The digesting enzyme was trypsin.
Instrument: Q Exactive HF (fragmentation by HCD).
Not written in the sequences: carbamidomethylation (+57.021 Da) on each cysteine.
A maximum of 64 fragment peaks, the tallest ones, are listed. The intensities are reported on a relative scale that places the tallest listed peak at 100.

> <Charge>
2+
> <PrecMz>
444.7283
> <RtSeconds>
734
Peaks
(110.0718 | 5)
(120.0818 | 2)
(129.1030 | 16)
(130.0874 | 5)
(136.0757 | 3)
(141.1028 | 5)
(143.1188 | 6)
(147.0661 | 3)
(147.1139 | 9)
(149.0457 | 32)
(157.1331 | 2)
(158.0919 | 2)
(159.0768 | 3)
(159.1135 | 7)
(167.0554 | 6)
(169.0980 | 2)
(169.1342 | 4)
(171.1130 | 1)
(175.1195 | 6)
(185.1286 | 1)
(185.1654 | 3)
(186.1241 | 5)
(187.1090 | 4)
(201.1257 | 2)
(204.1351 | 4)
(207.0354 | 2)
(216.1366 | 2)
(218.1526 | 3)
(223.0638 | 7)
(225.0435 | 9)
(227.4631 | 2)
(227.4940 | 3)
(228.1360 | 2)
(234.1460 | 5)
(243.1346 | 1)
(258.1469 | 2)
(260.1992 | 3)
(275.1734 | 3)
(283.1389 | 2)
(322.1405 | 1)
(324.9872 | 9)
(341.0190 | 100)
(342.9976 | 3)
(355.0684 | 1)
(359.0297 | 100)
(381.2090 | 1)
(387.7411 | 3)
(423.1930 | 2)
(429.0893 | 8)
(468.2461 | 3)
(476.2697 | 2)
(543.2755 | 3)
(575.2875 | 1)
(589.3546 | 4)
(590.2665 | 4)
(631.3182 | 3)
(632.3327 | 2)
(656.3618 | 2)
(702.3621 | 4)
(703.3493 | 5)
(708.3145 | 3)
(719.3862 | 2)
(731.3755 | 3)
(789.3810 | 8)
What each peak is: 147.1139 -> y1 | 218.1526 -> y2 | 381.2090 -> y3 | 468.2461 -> y4 | 631.3182 -> y5 | 702.3621 -> y6 | 789.3810 -> y7 | 187.1090 -> b2 | 258.1469 -> b3 | 129.1030 -> y1-18 | 130.0874 -> y1-17 | 201.1257 -> y2-17 | 169.0980 -> b2-18 | 159.1135 -> a2 | 136.0757 -> immonium Y
Putative IDs:
* VSAYSYAK, 90%
Mods: none | Formula: C41H61N9O13 | Share of listed intensity explained: 16% | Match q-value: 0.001 | Observed mass: 887.442 Da | Order not fixed by the main ion series: none